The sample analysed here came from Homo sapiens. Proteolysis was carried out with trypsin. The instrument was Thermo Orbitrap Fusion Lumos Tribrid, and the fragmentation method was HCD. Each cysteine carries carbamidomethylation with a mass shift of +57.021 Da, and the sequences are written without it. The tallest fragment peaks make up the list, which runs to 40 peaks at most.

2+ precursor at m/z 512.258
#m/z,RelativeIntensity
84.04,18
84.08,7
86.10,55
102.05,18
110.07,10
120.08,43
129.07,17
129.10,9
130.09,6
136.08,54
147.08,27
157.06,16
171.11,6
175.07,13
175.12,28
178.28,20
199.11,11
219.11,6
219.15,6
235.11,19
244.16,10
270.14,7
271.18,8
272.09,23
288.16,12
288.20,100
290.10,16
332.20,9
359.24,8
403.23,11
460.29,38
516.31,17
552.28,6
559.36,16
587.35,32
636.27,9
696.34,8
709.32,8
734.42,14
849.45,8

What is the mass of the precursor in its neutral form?
1022.501 Da, which is the difference m/z − 1.00728 multiplied by 2.

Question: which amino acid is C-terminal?
Arginine, R.

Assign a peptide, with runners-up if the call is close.
SSDFALDIR
Conf.: 0.99
Could also be: none

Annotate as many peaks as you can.
y1 = 175.12; y2 = 288.20; y3 = 403.23; y4 = 516.31; y5 = 587.35; y6 = 734.42; y7 = 849.45; b2 = 175.07; b3 = 290.10; y2-NH3 = 271.18; b2-H2O = 157.06; b3-H2O = 272.09; a2 = 147.08; int. FA = 219.11; int. FAL = 332.20; immonium L/I = 86.10; immonium F = 120.08

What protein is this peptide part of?
Peptidyl-glycine alpha-amidating monooxygenase (PAM, P19021), residues 54 to 62.